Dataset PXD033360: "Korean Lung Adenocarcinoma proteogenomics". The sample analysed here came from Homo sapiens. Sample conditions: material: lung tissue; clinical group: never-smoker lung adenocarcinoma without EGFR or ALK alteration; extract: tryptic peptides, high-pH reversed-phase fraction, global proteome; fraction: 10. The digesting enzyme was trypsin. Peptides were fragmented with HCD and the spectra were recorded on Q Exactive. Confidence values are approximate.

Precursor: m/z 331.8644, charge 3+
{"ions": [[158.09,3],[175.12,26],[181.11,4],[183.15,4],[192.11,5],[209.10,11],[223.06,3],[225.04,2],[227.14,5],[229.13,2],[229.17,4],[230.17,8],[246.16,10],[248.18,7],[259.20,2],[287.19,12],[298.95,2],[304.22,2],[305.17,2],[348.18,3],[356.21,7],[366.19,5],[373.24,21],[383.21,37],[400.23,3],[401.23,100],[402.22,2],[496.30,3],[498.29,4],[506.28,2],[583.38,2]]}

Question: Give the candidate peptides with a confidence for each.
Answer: [TMT6plex]-GNPIHAR
Chance of being right: 0.99
Competing matches: none

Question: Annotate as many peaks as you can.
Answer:
158.09	y1-NH3
175.12	y1
181.11	int. HA-CO
192.11	y3^2
209.10	int. HA
229.13	y2-NH3
230.17	intact tag
246.16	y2
259.20	a1
287.19	b1
366.19	y3-NH3
373.24	a2
383.21	y3
401.23	b2
496.30	y4
498.29	b3

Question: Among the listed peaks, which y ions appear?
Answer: y1, y2, y3 and y4.

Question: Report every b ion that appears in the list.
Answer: b1, b2 and b3.

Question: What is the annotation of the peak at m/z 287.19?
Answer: m/z 287.19, ion b1, the first residue (G), charge 1+.